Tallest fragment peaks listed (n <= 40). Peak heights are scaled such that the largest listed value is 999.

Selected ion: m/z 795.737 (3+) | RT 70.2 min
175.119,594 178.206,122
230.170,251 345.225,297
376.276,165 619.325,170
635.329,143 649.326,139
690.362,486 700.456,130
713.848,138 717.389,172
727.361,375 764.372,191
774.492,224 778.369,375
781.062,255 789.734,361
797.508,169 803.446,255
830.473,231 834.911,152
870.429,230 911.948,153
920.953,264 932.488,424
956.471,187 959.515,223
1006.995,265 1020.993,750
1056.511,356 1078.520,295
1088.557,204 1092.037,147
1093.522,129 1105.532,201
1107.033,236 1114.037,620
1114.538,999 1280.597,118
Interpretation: not identified

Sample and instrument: Sample origin: Mus musculus. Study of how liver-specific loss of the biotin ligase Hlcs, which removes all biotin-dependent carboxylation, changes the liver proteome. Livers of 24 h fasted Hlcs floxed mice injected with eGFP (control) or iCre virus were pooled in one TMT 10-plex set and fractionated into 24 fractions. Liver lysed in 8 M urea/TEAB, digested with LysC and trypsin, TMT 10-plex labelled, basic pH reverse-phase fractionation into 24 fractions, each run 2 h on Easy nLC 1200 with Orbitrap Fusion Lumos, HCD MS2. The peptides result from digestion with trypsin. Mass spectrometer Orbitrap Fusion Lumos, fragmentation HCD.